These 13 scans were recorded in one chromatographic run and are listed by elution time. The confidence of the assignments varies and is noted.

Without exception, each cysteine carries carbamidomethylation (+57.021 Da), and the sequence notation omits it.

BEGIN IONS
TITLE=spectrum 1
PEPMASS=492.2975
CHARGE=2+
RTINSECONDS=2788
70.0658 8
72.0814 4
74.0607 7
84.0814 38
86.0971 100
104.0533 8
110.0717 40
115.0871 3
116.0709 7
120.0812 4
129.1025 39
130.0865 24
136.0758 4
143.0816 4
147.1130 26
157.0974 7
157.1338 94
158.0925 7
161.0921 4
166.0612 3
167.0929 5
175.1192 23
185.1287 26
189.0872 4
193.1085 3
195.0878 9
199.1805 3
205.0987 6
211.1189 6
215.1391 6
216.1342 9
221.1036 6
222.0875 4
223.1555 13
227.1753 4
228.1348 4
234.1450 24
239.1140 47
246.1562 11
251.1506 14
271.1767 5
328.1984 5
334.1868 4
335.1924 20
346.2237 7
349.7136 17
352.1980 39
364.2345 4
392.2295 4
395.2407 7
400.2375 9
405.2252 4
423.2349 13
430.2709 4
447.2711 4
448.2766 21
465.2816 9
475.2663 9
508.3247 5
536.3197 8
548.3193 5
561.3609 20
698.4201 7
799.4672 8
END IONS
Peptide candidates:
* AITHILTSK	near certain, 99%
What each peak is:
immonium T: 74.0607
immonium K-NH3: 84.0814
immonium L/I: 86.0971
immonium H: 110.0717
y_1-H2O: 129.1025
y_1-NH3: 130.0865
y_1: 147.1130
a_2: 157.1338
int TS-CO: 161.0921
b_2: 185.1287
int TS: 189.0872
int IL-CO: 199.1805
int TH-CO: 211.1189
int IT: 215.1391
y_2-H2O: 216.1342
int TH-H2O: 221.1036
int HI-CO: 223.1555
int IL: 227.1753
y_2: 234.1450
int TH: 239.1140
int HI: 251.1506
int ITH-H2O: 334.1868
y_3: 335.1924
y_6^2+: 349.7136
int ITH: 352.1980
int HIL: 364.2345
a_4: 395.2407
y_7^2+: 400.2375
b_4-H2O: 405.2252
b_4: 423.2349
y_4-H2O: 430.2709
y_4: 448.2766
int ITHI: 465.2816
a_5: 508.3247
b_5: 536.3197
y_5: 561.3609
y_6: 698.4201
y_7: 799.4672

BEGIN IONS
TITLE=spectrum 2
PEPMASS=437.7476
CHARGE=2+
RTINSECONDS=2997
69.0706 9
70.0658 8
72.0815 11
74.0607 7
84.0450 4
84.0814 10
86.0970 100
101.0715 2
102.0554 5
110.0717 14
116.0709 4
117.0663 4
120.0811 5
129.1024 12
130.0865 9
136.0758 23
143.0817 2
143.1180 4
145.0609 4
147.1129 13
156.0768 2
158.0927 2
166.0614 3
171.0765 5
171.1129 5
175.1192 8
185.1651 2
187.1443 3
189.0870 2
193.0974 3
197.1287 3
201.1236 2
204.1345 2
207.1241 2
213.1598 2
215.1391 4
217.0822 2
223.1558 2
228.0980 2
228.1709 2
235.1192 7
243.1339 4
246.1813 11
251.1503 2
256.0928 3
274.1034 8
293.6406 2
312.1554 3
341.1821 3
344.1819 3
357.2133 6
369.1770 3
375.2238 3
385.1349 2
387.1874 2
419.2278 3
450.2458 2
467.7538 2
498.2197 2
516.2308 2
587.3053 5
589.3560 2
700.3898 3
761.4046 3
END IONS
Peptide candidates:
* IGDTIEVK	near certain, 99%
What each peak is:
immonium V: 72.0815
immonium T: 74.0607
immonium E-H2O: 84.0450
immonium K-NH3: 84.0814
immonium L/I: 86.0970
immonium E: 102.0554
y_1-H2O: 129.1024
y_1-NH3: 130.0865
a_2: 143.1180
y_1: 147.1129
b_2: 171.1129
int TI-CO: 187.1443
int DT-CO: 189.0870
int TI-H2O: 197.1287
int TI: 215.1391
int DT: 217.0822
y_2-H2O: 228.1709
int IE: 243.1339
y_2: 246.1813
int GDT-H2O: 256.0928
int GDT: 274.1034
y_6-NH3^2+: 344.1819
y_3-H2O: 357.2133
b_4-H2O: 369.1770
y_3: 375.2238
b_4: 387.1874
y_5: 589.3560
y_7: 761.4046

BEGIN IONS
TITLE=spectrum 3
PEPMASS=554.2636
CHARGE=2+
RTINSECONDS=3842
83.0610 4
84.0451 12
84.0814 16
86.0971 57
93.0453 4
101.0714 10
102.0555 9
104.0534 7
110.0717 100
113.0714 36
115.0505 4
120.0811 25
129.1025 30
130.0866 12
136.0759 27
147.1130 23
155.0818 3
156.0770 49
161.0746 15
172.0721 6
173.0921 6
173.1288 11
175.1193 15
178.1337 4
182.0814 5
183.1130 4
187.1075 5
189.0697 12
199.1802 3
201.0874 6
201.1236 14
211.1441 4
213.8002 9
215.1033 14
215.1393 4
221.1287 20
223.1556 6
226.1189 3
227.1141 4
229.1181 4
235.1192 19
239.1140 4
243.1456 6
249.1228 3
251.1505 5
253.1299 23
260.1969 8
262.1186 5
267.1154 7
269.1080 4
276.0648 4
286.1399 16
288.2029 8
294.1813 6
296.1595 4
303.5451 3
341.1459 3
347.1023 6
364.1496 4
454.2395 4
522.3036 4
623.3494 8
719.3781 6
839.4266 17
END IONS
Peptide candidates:
* GMAEACDILK	very likely, 90%
What each peak is:
immonium E-H2O: 84.0451
immonium K-NH3: 84.0814
immonium L/I: 86.0971
immonium E: 102.0555
immonium M: 104.0534
y_1-H2O: 129.1025
y_1-NH3: 130.0866
y_1: 147.1130
a_2: 161.0746
b_2: 189.0697
y_2: 260.1969
y_6: 719.3781

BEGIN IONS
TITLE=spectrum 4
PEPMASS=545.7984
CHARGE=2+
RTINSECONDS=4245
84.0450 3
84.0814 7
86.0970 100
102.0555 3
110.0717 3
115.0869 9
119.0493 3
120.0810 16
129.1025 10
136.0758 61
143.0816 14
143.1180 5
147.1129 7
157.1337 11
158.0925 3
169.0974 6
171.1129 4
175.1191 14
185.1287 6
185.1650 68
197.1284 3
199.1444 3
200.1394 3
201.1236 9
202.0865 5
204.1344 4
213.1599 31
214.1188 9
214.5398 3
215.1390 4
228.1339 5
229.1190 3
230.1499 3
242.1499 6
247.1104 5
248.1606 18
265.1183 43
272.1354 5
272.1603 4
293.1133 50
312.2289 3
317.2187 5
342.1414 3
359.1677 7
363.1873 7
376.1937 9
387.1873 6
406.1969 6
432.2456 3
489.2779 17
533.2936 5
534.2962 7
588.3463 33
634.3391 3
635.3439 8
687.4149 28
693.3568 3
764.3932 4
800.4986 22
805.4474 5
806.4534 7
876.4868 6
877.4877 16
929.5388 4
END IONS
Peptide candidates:
* AAALANFDLGK	near certain, 99%
What each peak is:
immonium K-NH3: 84.0814
immonium L/I: 86.0970
a_2: 115.0869
immonium F: 120.0810
y_1-H2O: 129.1025
b_2: 143.0816
y_1: 147.1129
y_2: 204.1344
b_3: 214.1188
y_3: 317.2187
y_4: 432.2456
y_6: 693.3568
y_7: 764.3932

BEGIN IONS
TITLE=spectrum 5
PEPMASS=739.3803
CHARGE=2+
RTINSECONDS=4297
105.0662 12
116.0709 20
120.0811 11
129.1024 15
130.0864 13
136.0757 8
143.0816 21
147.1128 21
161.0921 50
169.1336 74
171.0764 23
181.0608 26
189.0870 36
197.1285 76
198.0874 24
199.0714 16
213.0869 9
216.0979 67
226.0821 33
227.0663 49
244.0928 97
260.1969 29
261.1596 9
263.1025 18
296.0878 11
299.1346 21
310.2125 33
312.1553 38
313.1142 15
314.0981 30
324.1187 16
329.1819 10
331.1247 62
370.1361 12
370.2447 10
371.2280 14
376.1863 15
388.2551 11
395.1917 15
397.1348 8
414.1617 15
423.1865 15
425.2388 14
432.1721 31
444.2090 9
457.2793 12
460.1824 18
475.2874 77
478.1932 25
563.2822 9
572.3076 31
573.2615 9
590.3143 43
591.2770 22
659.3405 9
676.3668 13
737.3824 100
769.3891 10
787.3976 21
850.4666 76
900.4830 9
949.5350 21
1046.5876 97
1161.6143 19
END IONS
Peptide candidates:
* TSQDPVIFDSQIK	near certain, 99%
What each peak is:
immonium F: 120.0811
y_1-H2O: 129.1024
y_1-NH3: 130.0864
y_1: 147.1128
a_2: 161.0921
int PV-CO: 169.1336
b_2-H2O: 171.0764
b_2: 189.0870
int PV: 197.1285
int SQ-H2O: 198.0874
int DP: 213.0869
int SQ: 216.0979
int QD: 244.0928
y_2: 260.1969
int IF: 261.1596
int FD: 263.1025
b_3-H2O: 299.1346
int PVI: 310.2125
int DPV: 312.1553
int SQD-H2O: 313.1142
int SQI: 329.1819
int SQD: 331.1247
y_3-H2O: 370.2447
y_3-NH3: 371.2280
int IFD: 376.1863
y_3: 388.2551
b_4-H2O: 414.1617
int DPVI: 425.2388
b_4: 432.1721
int DSQI: 444.2090
y_4-H2O: 457.2793
y_4: 475.2874
int FDSQ: 478.1932
y_5-H2O: 572.3076
y_5: 590.3143
int PVIFDS: 659.3405
y_6: 737.3824
y_7: 850.4666
y_8: 949.5350
y_9: 1046.5876
y_10: 1161.6143

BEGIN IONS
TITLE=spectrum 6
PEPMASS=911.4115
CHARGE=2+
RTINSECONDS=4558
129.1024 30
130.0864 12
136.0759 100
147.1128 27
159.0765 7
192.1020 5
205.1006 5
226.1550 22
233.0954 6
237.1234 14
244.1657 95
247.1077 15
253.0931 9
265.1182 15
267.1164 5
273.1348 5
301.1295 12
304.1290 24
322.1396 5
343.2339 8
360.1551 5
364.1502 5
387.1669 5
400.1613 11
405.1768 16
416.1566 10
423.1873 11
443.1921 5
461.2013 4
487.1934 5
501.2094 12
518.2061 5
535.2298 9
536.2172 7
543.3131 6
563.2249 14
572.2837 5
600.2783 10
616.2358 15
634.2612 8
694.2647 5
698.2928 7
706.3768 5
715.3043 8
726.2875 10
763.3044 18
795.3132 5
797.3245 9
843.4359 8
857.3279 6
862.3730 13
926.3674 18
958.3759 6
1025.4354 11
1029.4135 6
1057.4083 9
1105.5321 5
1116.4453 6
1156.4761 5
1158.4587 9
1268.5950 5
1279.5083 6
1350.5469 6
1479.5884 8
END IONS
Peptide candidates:
* GTYTMYFDHYAEVPK	near certain, 99%
What each peak is:
y_1-H2O: 129.1024
y_1-NH3: 130.0864
immonium Y: 136.0759
y_1: 147.1128
b_2: 159.0765
int TM-CO: 205.1006
y_2-H2O: 226.1550
int TM: 233.0954
int TY-CO: 237.1234
y_2: 244.1657
int TY-H2O: 247.1077
int DH: 253.0931
int TY: 265.1182
int HY-CO: 273.1348
int HY: 301.1295
b_3-H2O: 304.1290
b_3: 322.1396
y_3: 343.2339
int YAE: 364.1502
int FDH: 400.1613
b_4-H2O: 405.1768
int DHY: 416.1566
b_4: 423.1873
int DHYA: 487.1934
int HYAE: 501.2094
b_5-H2O: 536.2172
y_5: 543.3131
int YFDH: 563.2249
y_6: 706.3768
y_7: 843.4359
y_9: 1105.5321
b_9: 1116.4453
y_10: 1268.5950
b_10: 1279.5083
b_11: 1350.5469
b_12: 1479.5884

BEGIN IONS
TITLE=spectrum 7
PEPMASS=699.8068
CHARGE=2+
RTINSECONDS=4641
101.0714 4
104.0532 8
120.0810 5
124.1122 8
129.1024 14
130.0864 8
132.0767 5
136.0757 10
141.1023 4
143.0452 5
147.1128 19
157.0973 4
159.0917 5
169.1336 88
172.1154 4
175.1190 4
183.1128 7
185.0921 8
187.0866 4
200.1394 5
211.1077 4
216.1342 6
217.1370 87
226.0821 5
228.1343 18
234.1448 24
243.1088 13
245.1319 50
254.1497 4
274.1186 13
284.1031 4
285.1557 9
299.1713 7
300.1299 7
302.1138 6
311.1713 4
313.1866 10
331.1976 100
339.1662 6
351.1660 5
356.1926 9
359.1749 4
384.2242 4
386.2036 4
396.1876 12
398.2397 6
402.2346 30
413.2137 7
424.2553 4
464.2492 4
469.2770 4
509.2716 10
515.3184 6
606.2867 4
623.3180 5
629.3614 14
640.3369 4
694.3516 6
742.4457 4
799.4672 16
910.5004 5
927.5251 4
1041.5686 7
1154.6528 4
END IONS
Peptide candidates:
* DWYSVDDIEEK	toss-up, 60%
What each peak is:
y_1-H2O: 129.1024
y_1-NH3: 130.0864
immonium Y: 136.0757
y_1: 147.1128
immonium W: 159.0917
a_2: 274.1186
b_2-H2O: 284.1031
b_2: 302.1138
Probably co-isolated: LMLNQGINLAPSK [z=2] - y_2 234.1448, b_2 245.1319, y_3 331.1976, y_4 402.2346, y_5 515.3184, y_6 629.3614, y_7 742.4457, y_8 799.4672, y_9 927.5251, y_10 1041.5686, y_11 1154.6528

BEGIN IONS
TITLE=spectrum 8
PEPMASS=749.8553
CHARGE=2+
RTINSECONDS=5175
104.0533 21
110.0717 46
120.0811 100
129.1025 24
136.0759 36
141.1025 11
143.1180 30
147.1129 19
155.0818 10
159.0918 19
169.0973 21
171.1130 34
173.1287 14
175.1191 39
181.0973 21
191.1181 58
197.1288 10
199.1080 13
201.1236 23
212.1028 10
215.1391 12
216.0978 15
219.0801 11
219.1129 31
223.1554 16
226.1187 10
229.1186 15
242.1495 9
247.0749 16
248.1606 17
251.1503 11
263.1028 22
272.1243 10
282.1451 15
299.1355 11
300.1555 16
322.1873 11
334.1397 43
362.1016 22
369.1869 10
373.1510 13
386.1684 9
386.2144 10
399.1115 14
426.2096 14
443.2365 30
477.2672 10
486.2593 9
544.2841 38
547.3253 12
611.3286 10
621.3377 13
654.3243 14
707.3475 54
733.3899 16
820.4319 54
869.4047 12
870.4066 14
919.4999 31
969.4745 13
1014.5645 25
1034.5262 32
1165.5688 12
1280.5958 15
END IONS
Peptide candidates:
* AFDMDVLYTGPNR	near certain, 99%
What each peak is:
immonium M: 104.0533
immonium F: 120.0811
immonium Y: 136.0759
int GP: 155.0818
y_1: 175.1191
a_2: 191.1181
int PN: 212.1028
int DM-CO: 219.0801
b_2: 219.1129
int DM: 247.0749
int FD: 263.1028
b_3: 334.1397
int DMD: 362.1016
y_3-NH3: 369.1869
y_3: 386.2144
y_4-NH3: 426.2096
y_4: 443.2365
y_5: 544.2841
y_6: 707.3475
y_7: 820.4319
y_8: 919.4999
y_9: 1034.5262
y_10: 1165.5688
y_11: 1280.5958

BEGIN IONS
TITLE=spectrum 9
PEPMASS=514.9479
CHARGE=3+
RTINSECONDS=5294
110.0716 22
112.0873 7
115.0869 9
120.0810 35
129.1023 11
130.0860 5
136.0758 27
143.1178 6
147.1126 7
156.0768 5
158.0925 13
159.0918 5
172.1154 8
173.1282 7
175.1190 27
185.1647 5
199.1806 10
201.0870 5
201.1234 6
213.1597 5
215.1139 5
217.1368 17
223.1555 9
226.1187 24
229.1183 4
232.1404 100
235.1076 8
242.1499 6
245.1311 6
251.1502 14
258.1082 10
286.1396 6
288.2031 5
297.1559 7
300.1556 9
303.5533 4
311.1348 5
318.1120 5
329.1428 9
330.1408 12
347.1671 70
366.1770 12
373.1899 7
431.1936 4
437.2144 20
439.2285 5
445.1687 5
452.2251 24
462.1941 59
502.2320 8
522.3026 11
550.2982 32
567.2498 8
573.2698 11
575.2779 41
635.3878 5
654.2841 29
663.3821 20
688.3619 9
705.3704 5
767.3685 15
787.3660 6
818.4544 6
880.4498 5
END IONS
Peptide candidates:
* HLDAIIILSDYNR	near certain, 99%
What each peak is:
immonium H: 110.0716
immonium R-NH3: 112.0873
immonium Y: 136.0758
y_1-NH3: 158.0925
y_1: 175.1190
a_2: 223.1555
b_2: 251.1502
int LDA: 300.1556
b_3: 366.1770
b_4: 437.2144
y_3: 452.2251
a_5: 522.3026
b_5: 550.2982
y_4: 567.2498
a_6: 635.3878
y_5: 654.2841
b_6: 663.3821
y_6: 767.3685
y_7: 880.4498

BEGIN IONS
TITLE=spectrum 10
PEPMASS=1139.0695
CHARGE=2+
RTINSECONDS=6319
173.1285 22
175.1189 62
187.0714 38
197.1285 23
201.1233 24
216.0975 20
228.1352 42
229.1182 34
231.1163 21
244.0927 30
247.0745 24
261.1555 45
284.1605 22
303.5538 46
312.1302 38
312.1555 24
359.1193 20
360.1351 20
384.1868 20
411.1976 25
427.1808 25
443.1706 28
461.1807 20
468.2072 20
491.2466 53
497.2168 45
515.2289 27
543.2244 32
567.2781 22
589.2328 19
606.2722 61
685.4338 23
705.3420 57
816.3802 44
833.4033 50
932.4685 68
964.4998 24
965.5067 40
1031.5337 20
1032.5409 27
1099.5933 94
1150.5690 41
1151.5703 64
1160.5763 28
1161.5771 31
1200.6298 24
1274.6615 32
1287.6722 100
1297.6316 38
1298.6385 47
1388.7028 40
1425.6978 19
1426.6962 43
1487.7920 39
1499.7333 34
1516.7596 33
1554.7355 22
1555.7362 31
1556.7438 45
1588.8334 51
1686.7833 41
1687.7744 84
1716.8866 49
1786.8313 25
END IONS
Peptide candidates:
* MDLDTITSISTPMGEGAIGIVR	very likely, 90%
What each peak is:
y_1: 175.1189
b_2: 247.0745
y_7: 685.4338
y_11: 1099.5933
y_12: 1200.6298
y_13: 1287.6722
y_15: 1487.7920
y_16: 1588.8334

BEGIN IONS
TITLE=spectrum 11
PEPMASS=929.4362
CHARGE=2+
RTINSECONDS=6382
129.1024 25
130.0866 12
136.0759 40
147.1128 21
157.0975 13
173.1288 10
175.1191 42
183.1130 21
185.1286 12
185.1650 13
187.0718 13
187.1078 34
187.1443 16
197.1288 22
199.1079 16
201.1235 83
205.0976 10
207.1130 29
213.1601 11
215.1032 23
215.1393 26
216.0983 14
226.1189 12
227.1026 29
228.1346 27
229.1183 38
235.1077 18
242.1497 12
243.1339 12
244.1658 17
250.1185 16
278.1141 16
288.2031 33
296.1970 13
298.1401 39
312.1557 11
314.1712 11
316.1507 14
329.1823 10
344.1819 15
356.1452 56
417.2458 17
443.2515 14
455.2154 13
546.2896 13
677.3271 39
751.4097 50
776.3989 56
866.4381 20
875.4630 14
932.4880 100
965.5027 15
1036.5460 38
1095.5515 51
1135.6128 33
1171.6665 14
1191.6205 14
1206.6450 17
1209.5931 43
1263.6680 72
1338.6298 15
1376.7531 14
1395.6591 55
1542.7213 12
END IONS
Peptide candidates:
* DLSFGENYGVVMEELR	near certain, 99%
What each peak is:
int GV-CO: 129.1024
immonium Y: 136.0759
int GV: 157.0975
y_1: 175.1191
int GE: 187.0718
a_2: 201.1235
int FG: 205.0976
int SF-CO: 207.1130
int EL-CO: 215.1393
b_2: 229.1183
int SF: 235.1077
int EL: 243.1339
int NY-CO: 250.1185
int NY: 278.1141
y_2: 288.2031
b_3-H2O: 298.1401
b_3: 316.1507
y_3: 417.2458
y_4: 546.2896
y_5: 677.3271
y_6: 776.3989
y_7: 875.4630
y_8: 932.4880
y_9: 1095.5515
y_10: 1209.5931
y_11: 1338.6298
y_12: 1395.6591
y_13: 1542.7213

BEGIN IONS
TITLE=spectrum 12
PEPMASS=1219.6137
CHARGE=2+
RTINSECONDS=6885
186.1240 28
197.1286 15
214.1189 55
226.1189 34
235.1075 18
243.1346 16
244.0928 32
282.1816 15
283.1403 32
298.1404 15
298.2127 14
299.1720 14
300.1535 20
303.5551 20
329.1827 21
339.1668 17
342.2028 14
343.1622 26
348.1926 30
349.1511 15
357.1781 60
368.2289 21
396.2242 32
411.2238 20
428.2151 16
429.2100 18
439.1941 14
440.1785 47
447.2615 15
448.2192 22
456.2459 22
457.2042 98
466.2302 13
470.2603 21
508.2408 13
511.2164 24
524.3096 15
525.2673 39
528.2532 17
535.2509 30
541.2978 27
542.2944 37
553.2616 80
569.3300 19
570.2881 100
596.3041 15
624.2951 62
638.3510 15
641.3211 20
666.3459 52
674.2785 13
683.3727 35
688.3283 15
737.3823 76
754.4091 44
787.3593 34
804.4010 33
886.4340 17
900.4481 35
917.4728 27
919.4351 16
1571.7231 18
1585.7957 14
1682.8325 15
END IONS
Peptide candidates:
* SIPQGISALFQYDVDATLEENK	toss-up, 60%
What each peak is:
b_5-NH3: 466.2302
b_7-NH3: 666.3459
b_7: 683.3727
b_8-NH3: 737.3823
b_8: 754.4091
y_8: 919.4351
y_13: 1571.7231

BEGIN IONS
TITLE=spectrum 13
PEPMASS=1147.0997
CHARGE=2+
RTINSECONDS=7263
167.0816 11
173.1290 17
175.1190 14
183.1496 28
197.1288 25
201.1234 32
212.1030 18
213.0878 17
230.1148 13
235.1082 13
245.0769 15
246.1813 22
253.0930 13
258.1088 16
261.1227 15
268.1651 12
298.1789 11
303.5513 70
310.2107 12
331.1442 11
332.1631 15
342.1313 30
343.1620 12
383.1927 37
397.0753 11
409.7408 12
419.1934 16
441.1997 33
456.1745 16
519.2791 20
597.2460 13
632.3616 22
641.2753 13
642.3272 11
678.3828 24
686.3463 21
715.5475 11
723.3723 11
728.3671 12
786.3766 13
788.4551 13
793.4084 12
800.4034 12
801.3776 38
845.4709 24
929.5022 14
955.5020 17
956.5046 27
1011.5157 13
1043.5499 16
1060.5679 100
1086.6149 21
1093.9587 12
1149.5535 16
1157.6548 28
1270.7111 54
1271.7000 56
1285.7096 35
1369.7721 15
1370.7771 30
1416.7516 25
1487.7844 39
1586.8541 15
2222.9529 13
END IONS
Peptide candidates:
* SLMSSTMSVVPIPGLDFGVDLK	very likely, 90%
What each peak is:
a_2: 173.1290
b_2: 201.1234
int IPG: 268.1651
int VPI: 310.2107
b_3: 332.1631
int PGLD: 383.1927
b_4: 419.1934
y_6: 678.3828
y_7: 793.4084
y_10-NH3: 1043.5499
y_10: 1060.5679
y_12: 1270.7111
y_13: 1369.7721

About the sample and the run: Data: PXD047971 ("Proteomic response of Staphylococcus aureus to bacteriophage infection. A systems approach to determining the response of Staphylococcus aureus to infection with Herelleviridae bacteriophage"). The biological source of the sample is Staphylococcus aureus. The study asks how a phage-resistant clinical Staphylococcus aureus strain of sequence type 239 responds to infection with a Herelleviridae phage. Exponential cultures were either infected with phage vB_SauM-515A1 at MOI 10 or left uninfected for 30 min, in three biological replicates, and analysed by proteomics alongside transcriptomics. Recorded for this sample: strain: SA191REV (sequence type 239); material: cells; medium: LB. Proteins were proteolysed with trypsin. MS instrument: Q Exactive HF.